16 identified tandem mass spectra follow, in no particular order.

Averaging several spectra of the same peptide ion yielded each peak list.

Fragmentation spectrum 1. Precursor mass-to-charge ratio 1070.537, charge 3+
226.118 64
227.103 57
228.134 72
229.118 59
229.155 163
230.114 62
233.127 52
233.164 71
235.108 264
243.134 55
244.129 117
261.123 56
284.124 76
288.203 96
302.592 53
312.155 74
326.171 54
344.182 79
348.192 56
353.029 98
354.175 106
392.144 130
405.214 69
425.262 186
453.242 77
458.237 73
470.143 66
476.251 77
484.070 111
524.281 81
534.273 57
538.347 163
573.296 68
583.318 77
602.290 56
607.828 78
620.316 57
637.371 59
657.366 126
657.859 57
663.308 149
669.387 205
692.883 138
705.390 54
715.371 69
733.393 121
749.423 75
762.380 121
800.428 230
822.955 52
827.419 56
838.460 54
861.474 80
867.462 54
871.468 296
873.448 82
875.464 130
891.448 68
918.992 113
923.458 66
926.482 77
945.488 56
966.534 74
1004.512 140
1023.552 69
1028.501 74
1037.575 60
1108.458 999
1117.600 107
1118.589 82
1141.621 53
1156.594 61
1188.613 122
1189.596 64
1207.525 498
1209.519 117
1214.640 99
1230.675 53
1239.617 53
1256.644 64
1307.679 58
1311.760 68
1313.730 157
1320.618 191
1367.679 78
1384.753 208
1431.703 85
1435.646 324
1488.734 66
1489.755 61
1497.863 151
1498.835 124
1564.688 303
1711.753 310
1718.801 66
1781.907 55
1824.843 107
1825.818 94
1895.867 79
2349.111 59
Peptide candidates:
#1 SFLGASGLKPQQVALFEDLVC(cys)AM(ox)MLHIR [95%]
PTMs: cysteinylation on C21 and oxidation on M23
Matched peaks: 235.108 = b_2 | 288.203 = y_2 | 348.192 = b_3 | 354.175 = int PQQ | 392.144 = int FED | 405.214 = b_4 | 425.262 = y_3 | 453.242 = int PQQV | 458.237 = b_5-H2O | 476.251 = b_5 | 524.281 = int PQQVA | 538.347 = y_4 | 602.290 = b_7-H2O | 607.828 = b_12^2+ | 637.371 = int PQQVAL | 657.366 = b_13^2+ | 657.859 = b_13^2+ 13C | 669.387 = y_5 | 692.883 = b_14^2+ | 705.390 = a_8 | 715.371 = b_8-H2O | 733.393 = b_8 | 749.423 = b_15^2+ | 822.955 = b_16^2+ | 861.474 = b_9 | 1214.640 = b_12 | 1313.730 = b_13 | 1367.679 = y_23^2+ | 1384.753 = b_14 | 1431.703 = y_25^2+ | 1497.863 = b_15 | 1825.818 = y_14 | 2349.111 = y_19

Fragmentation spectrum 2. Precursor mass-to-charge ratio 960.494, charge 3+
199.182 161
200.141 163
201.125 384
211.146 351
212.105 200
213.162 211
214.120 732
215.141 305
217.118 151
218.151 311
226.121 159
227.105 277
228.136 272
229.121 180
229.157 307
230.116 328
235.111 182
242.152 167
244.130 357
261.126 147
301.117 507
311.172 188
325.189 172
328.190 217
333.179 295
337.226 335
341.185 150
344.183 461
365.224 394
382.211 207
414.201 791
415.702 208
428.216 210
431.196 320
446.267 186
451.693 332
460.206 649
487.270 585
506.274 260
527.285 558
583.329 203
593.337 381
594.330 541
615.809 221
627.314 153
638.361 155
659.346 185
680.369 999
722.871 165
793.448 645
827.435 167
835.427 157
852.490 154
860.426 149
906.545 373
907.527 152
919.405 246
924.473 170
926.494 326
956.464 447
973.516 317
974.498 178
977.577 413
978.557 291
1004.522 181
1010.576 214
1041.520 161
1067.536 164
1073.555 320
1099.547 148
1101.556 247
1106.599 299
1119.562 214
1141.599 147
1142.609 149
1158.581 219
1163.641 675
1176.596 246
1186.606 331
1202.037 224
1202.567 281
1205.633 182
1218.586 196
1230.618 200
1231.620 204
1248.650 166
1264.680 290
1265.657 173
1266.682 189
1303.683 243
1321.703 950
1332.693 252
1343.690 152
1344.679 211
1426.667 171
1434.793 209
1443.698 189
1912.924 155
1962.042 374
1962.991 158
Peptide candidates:
#1 ANPTFDTEKAIQELGTGEALISFLDAK [99%]
PTMs: none
Matched peaks: 200.141 = y_2-H2O | 201.125 = y_2-NH3 | 218.151 = y_2 | 333.179 = y_3 | 428.216 = int QELG | 446.267 = y_4 | 593.337 = y_5 | 680.369 = y_6 | 793.448 = y_7 | 906.545 = y_8 | 977.577 = y_9 | 1106.599 = y_10 | 1163.641 = y_11 | 1248.650 = y_23^2+ | 1264.680 = y_12 | 1265.657 = b_24-NH3^2+ | 1303.683 = y_13-H2O | 1321.703 = y_13 | 1434.793 = y_14

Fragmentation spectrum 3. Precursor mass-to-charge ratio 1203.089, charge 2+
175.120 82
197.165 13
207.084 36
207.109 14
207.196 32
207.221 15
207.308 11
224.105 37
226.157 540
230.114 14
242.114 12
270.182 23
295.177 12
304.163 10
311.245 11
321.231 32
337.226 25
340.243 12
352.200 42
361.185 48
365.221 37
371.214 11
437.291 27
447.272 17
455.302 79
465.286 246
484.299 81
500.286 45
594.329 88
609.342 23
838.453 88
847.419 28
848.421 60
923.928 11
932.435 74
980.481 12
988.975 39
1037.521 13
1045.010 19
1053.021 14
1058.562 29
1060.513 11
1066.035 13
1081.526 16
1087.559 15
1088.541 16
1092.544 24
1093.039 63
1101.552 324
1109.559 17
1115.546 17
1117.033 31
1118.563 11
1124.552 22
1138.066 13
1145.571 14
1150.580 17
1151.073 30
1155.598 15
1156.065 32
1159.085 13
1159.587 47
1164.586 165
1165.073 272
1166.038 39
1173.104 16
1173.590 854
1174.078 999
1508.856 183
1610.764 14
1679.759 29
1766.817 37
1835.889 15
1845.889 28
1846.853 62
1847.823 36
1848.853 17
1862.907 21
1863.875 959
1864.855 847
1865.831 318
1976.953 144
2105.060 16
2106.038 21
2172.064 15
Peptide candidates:
#1 GSPKLPSCGFSAQAVQALAAC(cam)GER [90%]
PTMs: carbamidomethylation on C21
Matched peaks: 175.120 = y_1 | 224.105 = b_3-H2O | 242.114 = b_3 | 304.163 = y_2 | 352.200 = b_4-H2O | 361.185 = y_3 | 465.286 = b_5-H2O | 847.419 = y_8 | 1115.546 = b_12-NH3 | 1145.571 = y_11

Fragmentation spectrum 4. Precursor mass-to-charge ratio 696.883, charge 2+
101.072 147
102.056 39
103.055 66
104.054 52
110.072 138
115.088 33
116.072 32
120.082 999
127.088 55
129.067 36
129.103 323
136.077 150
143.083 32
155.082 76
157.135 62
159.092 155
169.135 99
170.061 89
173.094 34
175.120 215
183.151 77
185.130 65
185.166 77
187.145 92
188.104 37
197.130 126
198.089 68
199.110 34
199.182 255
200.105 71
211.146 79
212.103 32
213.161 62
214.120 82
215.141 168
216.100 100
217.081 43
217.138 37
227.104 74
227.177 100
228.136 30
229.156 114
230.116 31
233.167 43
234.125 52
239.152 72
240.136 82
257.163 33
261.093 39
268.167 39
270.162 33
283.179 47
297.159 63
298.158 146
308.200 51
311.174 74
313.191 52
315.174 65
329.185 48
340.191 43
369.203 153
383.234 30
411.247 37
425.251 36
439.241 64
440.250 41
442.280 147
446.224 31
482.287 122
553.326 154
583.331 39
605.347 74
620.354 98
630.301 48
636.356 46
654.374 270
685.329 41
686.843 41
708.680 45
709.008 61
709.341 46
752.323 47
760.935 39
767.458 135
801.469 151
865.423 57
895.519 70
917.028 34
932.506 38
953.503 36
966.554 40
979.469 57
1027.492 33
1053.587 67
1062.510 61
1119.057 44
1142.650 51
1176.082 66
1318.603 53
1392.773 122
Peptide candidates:
#1 PELSAQLTAIGHR [99%]
PTMs: none
Matched peaks: 101.072 = immonium Q | 102.056 = immonium E | 110.072 = immonium H | 175.120 = y_1 | 199.110 = a_2 | 227.104 = b_2 | 340.191 = b_3 | 369.203 = y_3 | 482.287 = y_4 | 553.326 = y_5 | 654.374 = y_6 | 767.458 = y_7 | 895.519 = y_8 | 966.554 = y_9 | 1053.587 = y_10 | 1392.773 = precursor

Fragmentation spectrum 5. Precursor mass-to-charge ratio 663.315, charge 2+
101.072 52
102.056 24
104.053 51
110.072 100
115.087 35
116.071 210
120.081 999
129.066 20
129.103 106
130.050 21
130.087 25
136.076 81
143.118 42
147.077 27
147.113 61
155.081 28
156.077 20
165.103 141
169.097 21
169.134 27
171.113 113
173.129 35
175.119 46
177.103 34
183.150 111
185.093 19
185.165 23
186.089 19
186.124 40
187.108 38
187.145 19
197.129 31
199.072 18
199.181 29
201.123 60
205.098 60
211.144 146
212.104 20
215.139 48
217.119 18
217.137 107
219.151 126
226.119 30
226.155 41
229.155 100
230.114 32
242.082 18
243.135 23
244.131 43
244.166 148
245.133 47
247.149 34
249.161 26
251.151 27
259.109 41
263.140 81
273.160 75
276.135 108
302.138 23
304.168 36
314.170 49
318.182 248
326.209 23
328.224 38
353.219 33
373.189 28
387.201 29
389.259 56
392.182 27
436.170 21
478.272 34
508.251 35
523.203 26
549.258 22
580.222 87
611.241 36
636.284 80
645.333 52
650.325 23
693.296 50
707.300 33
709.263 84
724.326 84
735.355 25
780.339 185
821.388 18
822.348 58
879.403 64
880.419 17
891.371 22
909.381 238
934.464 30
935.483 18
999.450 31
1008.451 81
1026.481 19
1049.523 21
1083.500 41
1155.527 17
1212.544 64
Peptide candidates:
#1 IGFVSLGC(gsh)PK [99%]
PTMs: glutathionylation on C8
Matched peaks: 120.081 = immonium F | 129.103 = y_1-H2O | 130.087 = y_1-NH3 | 143.118 = a_2 | 147.113 = y_1 | 171.113 = b_2 | 226.155 = y_2-H2O | 244.166 = y_2 | 304.168 = int GFV | 318.182 = b_3 | 709.263 = y_4 | 822.348 = y_5 | 891.371 = y_6-H2O | 909.381 = y_6 | 1008.451 = y_7 | 1155.527 = y_8 | 1212.544 = y_9

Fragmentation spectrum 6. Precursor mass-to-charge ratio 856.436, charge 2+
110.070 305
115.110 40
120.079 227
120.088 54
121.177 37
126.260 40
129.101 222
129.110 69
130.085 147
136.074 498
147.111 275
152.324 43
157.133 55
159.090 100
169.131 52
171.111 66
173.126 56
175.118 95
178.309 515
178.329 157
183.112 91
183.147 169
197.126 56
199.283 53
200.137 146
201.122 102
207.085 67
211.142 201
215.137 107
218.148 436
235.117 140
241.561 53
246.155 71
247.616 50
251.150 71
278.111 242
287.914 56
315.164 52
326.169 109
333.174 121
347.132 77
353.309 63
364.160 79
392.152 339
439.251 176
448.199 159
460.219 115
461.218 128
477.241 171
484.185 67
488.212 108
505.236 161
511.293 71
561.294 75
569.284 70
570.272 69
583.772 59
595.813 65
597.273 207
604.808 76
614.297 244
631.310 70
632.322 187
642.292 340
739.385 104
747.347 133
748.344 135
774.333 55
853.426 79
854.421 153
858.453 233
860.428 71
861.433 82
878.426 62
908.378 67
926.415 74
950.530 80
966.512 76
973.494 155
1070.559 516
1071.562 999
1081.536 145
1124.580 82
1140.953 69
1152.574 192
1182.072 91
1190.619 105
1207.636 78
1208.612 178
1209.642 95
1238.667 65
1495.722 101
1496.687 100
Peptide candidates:
#1 GGYNIHPLIDALDDAK [99%]
PTMs: none
Matched peaks: 110.070 = immonium H | 129.101 = y_1-H2O | 130.085 = y_1-NH3 | 136.074 = immonium Y | 147.111 = y_1 | 200.137 = y_2-H2O | 201.122 = y_2-NH3 | 218.148 = y_2 | 278.111 = b_3 | 315.164 = y_3-H2O | 333.174 = y_3 | 364.160 = a_4 | 392.152 = b_4 | 439.251 = int PLID | 448.199 = y_4 | 477.241 = a_5 | 488.212 = b_5-NH3 | 505.236 = b_5 | 614.297 = y_6-H2O | 632.322 = y_6 | 642.292 = b_6 | 747.347 = y_7 | 860.428 = y_8 | 973.494 = y_9 | 1070.559 = y_10 | 1207.636 = y_11

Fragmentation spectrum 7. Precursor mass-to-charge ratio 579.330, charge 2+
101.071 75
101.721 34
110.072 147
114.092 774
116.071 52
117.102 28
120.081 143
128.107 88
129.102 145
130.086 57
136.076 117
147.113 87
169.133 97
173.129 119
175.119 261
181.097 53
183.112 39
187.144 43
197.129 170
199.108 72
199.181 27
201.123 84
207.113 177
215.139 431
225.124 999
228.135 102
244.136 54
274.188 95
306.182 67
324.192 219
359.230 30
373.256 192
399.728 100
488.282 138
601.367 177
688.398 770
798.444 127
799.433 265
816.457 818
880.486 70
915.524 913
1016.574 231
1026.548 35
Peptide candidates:
#1 (ac)-VTVQSLDVVR [99%]
PTMs: acetylation on the N-terminus
Matched peaks: 101.071 = immonium Q | 114.092 = a_1 | 173.129 = int TV-CO | 175.119 = y_1 | 183.112 = int TV-H2O | 201.123 = int TV | 215.139 = a_2 | 225.124 = b_2-H2O | 228.135 = int VQ | 274.188 = y_2 | 324.192 = b_3-H2O | 373.256 = y_3 | 399.728 = y_7-H2O^2+ | 488.282 = y_4 | 601.367 = y_5 | 688.398 = y_6 | 798.444 = y_7-H2O | 799.433 = y_7-NH3 | 816.457 = y_7 | 915.524 = y_8 | 1016.574 = y_9

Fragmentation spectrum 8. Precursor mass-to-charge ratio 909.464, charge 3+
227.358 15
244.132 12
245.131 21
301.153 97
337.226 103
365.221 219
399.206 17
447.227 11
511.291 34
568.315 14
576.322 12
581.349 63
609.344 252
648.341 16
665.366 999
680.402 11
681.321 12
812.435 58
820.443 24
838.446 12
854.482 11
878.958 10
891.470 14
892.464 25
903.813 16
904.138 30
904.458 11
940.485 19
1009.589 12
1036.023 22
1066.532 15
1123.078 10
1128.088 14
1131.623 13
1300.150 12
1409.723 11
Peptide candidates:
#1 KDLDAIANEPLHYDWEALRESIK [90%]
PTMs: none
Matched peaks: 244.132 = b_2 | 878.958 = y_14^2+ | 1036.023 = y_17^2+ | 1128.088 = y_19^2+ | 1131.623 = y_9 | 1409.723 = y_11

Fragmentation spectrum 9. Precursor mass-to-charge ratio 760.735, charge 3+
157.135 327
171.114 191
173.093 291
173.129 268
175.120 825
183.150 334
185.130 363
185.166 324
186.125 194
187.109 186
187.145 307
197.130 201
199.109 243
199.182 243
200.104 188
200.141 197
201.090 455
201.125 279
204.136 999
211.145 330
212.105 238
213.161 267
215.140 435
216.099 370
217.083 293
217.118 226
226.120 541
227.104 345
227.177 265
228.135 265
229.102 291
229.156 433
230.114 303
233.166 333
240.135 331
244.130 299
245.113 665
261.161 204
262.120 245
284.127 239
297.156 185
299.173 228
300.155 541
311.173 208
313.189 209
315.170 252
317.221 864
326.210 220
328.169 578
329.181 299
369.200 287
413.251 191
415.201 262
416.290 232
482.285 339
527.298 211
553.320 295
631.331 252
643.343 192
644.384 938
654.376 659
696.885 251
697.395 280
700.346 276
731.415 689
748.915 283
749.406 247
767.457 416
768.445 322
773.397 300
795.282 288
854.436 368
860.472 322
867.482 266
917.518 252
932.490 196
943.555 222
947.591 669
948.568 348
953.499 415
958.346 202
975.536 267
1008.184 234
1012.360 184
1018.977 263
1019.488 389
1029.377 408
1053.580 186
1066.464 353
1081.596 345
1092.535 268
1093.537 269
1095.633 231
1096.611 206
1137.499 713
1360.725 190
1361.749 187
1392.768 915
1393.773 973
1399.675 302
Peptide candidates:
#1 VWQIVAAIPEGYVTTYGDVAK [90%]
PTMs: none
Matched peaks: 200.141 = y_2-H2O | 201.125 = y_2-NH3 | 317.221 = y_3 | 527.298 = b_4 | 697.395 = b_6 | 700.346 = y_13^2+ | 768.445 = b_7 | 854.436 = y_8 | 953.499 = y_9 | 1399.675 = y_13

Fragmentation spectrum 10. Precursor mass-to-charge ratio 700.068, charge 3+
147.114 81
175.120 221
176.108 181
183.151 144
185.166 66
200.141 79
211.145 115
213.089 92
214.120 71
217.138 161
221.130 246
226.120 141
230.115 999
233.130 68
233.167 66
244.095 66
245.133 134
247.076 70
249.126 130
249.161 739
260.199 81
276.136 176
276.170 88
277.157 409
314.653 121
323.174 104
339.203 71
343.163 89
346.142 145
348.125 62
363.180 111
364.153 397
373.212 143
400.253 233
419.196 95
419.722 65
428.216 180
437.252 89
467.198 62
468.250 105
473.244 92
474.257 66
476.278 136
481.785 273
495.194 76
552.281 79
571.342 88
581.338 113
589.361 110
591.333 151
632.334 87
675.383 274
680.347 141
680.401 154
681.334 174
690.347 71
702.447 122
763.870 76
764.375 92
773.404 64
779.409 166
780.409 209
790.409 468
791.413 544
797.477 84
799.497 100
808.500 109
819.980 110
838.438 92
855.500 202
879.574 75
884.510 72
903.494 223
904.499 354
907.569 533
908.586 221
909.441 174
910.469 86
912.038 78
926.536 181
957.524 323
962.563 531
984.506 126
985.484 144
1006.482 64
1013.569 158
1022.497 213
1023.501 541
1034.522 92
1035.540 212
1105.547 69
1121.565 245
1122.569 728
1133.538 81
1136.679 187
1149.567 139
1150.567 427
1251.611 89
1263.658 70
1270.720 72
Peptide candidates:
#1 AGFLAAVAKGEAKSPLLTPEK [90%]
PTMs: none
Matched peaks: 147.114 = y_1 | 276.136 = b_3 | 373.212 = y_3 | 474.257 = y_4 | 797.477 = y_7 | 819.980 = y_16^2+ | 855.500 = y_17^2+ | 884.510 = y_8 | 912.038 = b_19^2+

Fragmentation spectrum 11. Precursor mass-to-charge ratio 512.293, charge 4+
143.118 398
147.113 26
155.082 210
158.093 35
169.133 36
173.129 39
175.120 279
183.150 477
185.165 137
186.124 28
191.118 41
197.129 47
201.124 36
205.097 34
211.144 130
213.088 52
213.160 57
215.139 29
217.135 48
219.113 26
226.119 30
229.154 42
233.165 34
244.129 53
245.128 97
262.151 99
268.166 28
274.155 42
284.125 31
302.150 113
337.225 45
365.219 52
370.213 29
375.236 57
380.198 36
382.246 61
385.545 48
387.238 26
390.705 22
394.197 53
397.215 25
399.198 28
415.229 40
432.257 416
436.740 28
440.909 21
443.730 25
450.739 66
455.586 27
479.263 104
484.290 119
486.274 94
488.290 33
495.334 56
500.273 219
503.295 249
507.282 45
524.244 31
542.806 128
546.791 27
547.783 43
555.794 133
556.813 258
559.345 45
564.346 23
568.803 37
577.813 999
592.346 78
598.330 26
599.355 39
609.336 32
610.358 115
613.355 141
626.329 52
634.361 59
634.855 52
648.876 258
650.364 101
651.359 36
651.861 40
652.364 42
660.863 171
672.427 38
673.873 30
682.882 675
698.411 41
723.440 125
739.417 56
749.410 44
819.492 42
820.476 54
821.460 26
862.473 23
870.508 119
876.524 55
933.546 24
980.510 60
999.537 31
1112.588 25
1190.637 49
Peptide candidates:
#1 LVLGNHDLHLLAVF(deam)AGISR [99%]
PTMs: deamidation on F14
Matched peaks: 158.093 = y_1-NH3 | 175.120 = y_1 | 185.165 = a_2 | 213.160 = b_2 | 245.128 = y_2-NH3 | 262.151 = y_2 | 375.236 = y_3 | 415.229 = y_4-NH3 | 432.257 = y_4 | 479.263 = int DLHL | 500.273 = b_9^2+ | 503.295 = y_5 | 556.813 = b_10^2+ | 613.355 = b_11^2+ | 634.361 = b_6 | 648.876 = b_12^2+ | 698.411 = b_13^2+ | 821.460 = y_8 | 862.473 = b_8 | 999.537 = b_9

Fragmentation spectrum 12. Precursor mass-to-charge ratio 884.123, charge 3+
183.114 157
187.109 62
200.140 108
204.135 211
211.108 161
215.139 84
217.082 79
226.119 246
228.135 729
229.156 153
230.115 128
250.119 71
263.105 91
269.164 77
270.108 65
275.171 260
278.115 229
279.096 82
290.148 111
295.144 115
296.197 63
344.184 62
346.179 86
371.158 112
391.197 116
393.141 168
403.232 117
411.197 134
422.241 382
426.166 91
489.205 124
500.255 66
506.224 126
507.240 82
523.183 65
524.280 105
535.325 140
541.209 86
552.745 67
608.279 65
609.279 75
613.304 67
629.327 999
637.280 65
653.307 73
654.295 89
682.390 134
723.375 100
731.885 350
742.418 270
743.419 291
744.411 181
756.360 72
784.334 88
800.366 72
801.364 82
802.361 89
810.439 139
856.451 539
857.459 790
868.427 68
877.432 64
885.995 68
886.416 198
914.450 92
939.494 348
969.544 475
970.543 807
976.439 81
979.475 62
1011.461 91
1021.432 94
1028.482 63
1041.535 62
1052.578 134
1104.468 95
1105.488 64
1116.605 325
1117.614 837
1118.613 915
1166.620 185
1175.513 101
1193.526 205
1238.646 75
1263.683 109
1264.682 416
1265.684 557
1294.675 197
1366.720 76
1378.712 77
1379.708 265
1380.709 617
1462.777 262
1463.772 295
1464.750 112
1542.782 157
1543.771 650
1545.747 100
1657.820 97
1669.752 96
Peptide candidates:
#1 GDKLCLVTDATAPAGANIEQFIFAGK [90%]
PTMs: none
Matched peaks: 187.109 = y_2-NH3 | 204.135 = y_2 | 250.119 = b_5-H2O^2+ | 275.171 = y_3 | 422.241 = y_4 | 500.255 = b_10-NH3^2+ | 535.325 = y_5 | 613.304 = b_6-NH3 | 682.390 = y_6 | 723.375 = y_14-NH3^2+ | 731.885 = y_14^2+ | 810.439 = y_7 | 856.451 = b_18^2+ | 939.494 = y_8 | 1052.578 = y_9 | 1166.620 = y_10 | 1294.675 = y_12 | 1462.777 = y_14 | 1463.772 = y_14 13C

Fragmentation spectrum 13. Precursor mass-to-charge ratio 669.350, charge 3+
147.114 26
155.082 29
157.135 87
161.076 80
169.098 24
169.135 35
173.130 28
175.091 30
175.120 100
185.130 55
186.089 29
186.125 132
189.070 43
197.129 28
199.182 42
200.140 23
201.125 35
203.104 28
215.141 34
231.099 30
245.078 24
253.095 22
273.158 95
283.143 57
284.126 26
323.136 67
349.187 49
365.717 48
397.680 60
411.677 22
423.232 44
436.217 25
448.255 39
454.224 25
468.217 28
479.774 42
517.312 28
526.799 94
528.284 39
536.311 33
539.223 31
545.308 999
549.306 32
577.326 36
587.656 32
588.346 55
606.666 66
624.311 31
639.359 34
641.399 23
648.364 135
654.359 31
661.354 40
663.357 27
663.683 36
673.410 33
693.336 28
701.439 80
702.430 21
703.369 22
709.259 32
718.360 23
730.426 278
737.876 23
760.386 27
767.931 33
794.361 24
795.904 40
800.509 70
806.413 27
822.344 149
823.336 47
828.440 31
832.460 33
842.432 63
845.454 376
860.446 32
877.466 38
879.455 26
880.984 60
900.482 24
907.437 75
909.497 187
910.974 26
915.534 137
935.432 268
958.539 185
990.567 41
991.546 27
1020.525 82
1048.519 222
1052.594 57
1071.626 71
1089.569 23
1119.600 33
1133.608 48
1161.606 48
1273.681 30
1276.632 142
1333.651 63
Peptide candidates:
#1 GMGPENTLILIDGKPVSSR with a sodium ion in place of a proton (+21.982 Da); the site is not settled [99%]
Matched peaks: 155.082 = int GP | 161.076 = a_2 | 169.135 = int PV-CO | 175.120 = y_1 | 186.125 = int GK | 189.070 = b_2 | 197.129 = int PV | 215.141 = int TL | 273.158 = y_5^2+ | 349.187 = y_3 | 365.717 = y_7^2+ | 423.232 = y_8^2+ | 448.255 = y_4 | 479.774 = y_9^2+ | 528.284 = y_5-NH3 | 536.311 = y_10^2+ | 545.308 = y_5 | 587.656 = y_16^3+ | 606.666 = y_17^3+ | 663.357 = precursor-H2O^3+ | 663.683 = precursor-NH3^3+ | 673.410 = y_6 | 709.259 = b_7 | 730.426 = y_7 | 794.361 = a_8 | 822.344 = b_8 | 823.336 = b_8 13C | 832.460 = y_15^2+ | 845.454 = y_8 | 880.984 = y_16^2+ | 907.437 = a_9 | 909.497 = y_17^2+ | 935.432 = b_9 | 958.539 = y_9 | 1020.525 = a_10 | 1048.519 = b_10 | 1071.626 = y_10 | 1133.608 = a_11 | 1161.606 = b_11 | 1276.632 = b_12 | 1333.651 = b_13

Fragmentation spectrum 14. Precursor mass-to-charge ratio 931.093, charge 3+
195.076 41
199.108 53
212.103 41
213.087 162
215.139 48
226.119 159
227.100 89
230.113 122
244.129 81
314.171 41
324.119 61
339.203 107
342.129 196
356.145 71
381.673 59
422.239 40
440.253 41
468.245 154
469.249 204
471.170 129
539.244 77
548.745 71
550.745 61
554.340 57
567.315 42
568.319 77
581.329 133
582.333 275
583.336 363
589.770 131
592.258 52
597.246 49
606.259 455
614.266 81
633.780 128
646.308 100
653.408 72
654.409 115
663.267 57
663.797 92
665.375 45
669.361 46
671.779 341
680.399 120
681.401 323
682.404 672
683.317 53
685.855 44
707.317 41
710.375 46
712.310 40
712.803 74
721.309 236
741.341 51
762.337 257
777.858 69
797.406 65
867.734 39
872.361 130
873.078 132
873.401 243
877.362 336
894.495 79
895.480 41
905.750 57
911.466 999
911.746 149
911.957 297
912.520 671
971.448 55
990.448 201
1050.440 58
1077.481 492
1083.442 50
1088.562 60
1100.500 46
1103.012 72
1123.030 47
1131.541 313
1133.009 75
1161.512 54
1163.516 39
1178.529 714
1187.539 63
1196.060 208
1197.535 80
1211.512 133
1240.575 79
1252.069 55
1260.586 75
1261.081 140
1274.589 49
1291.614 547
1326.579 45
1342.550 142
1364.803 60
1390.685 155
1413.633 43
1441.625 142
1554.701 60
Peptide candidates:
#1 DPEEGGMRPNQMVLTSIDC(cam)PTCGRK [90%]
PTMs: carbamidomethylation on C19
Matched peaks: 195.076 = b_2-H2O | 213.087 = b_2 | 324.119 = b_3-H2O | 342.129 = b_3 | 471.170 = b_4 | 597.246 = b_11-H2O^2+ | 606.259 = b_11^2+ | 663.267 = b_12-NH3^2+ | 671.779 = b_12^2+ | 712.310 = b_13-H2O^2+ | 712.803 = b_13-NH3^2+ | 721.309 = b_13^2+ | 777.858 = b_14^2+ | 872.361 = b_8 | 1083.442 = b_10 | 1211.512 = b_11 | 1342.550 = b_12 | 1413.633 = a_13 | 1441.625 = b_13 | 1554.701 = b_14

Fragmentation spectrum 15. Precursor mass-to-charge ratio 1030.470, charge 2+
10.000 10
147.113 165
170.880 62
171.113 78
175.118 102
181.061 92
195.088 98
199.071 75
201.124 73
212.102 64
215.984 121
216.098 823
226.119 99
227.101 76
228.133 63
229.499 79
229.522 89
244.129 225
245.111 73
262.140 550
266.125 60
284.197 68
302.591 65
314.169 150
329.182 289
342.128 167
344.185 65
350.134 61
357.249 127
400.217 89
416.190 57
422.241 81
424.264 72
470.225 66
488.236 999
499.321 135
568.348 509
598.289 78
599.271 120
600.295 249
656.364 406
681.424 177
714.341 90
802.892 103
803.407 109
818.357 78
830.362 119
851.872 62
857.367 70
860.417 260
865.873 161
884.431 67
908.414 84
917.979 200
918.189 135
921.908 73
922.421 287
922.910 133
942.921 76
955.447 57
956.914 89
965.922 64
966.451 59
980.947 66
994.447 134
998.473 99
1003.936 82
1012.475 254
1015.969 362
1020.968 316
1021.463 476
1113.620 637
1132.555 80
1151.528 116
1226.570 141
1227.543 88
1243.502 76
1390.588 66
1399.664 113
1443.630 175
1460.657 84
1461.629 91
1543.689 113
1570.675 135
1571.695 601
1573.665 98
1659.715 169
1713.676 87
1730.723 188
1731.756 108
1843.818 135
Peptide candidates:
#1 SQLACGNLAHGFAACQPEDK [90%]
PTMs: none
Matched peaks: 147.113 = y_1 | 199.071 = b_2-NH3 | 216.098 = b_2 | 244.129 = y_2-H2O | 245.111 = y_2-NH3 | 262.140 = y_2 | 266.125 = int AHG | 329.182 = b_3 | 342.128 = int PED | 400.217 = b_4 | 416.190 = int QLAC | 470.225 = y_4-H2O | 488.236 = y_4 | 598.289 = y_5-H2O | 599.271 = y_5-NH3 | 857.367 = y_17-H2O^2+ | 922.910 = y_18^2+ | 1021.463 = precursor-H2O^2+ | 1731.756 = y_17

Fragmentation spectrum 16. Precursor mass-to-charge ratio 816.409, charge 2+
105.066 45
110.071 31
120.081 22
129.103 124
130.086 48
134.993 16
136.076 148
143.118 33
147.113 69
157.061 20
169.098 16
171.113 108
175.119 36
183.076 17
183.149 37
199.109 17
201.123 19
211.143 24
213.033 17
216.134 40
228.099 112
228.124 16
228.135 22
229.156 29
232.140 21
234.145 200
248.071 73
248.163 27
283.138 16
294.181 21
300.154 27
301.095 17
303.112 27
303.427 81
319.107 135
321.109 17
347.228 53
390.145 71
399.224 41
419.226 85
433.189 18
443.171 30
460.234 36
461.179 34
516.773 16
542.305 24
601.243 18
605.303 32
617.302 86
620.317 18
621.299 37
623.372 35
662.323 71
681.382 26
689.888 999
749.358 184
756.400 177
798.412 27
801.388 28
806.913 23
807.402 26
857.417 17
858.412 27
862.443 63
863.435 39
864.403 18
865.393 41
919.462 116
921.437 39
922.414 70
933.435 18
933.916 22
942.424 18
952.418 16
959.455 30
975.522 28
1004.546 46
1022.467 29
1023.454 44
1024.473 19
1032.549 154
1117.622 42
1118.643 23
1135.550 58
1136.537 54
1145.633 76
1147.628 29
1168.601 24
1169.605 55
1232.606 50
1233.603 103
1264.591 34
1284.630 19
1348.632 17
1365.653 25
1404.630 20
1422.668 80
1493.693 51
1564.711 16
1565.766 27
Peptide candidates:
#1 VALDPLTGPM(ox)PYQ(deam)GR [98%]
PTMs: oxidation on M10 and deamidation on Q13
Matched peaks: 136.076 = immonium Y | 143.118 = a_2 | 171.113 = b_2 | 175.119 = y_1 | 232.140 = y_2 | 399.224 = b_4 | 433.189 = y_7^2+ | 617.302 = y_11^2+ | 621.299 = y_5 | 801.388 = y_7-CH4SO | 807.402 = precursor-H2O^2+ | 858.412 = y_8-CH4SO | 865.393 = y_7 | 922.414 = y_8 | 959.455 = y_9-CH4SO | 1023.454 = y_9 | 1024.473 = y_9 13C | 1136.537 = y_10 | 1169.605 = y_11-CH4SO | 1233.603 = y_11 | 1284.630 = y_12-CH4SO | 1348.632 = y_12

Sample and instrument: The sample was prepared from Escherichia coli. The experiment used HCD for fragmentation.